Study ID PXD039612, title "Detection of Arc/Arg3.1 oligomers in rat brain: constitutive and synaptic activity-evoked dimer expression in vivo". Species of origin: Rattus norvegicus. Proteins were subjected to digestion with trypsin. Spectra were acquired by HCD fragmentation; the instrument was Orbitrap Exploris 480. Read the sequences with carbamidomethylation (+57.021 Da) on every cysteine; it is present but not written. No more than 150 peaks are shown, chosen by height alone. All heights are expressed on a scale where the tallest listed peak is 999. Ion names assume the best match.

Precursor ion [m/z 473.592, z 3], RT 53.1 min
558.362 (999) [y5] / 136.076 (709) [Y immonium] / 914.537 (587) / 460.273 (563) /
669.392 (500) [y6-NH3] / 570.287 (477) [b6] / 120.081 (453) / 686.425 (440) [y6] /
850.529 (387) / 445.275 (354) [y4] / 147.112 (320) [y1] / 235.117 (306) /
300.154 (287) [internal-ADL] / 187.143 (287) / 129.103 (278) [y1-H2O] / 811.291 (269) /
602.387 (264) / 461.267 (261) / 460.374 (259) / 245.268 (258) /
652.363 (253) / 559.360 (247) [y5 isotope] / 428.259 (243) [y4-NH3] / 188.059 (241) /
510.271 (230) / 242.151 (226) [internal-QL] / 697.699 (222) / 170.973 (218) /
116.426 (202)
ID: AQADLAYQLQVAK, probable, 90%
PTMs: none | Elemental formula: C63H103N17O20 | Bond coverage: 5 of 12